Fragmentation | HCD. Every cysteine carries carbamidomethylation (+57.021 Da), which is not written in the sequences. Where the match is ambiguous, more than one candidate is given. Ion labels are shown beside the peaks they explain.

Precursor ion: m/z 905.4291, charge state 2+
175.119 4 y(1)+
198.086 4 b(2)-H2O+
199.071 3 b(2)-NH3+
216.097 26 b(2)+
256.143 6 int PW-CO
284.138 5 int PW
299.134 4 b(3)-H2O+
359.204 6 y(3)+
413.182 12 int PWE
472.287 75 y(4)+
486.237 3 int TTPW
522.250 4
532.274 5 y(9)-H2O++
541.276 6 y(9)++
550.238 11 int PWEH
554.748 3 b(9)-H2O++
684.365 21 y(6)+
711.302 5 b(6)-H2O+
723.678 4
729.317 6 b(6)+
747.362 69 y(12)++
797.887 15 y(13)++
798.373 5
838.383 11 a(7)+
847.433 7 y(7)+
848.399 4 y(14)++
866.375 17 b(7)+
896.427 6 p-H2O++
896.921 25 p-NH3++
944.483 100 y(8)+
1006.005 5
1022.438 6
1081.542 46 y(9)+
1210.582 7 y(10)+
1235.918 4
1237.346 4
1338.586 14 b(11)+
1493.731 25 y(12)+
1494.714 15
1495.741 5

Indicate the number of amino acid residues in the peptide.
15 amino acid residues.

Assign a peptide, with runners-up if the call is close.
NTTPWEHPYPDLPSR
Confidence: firm, 99%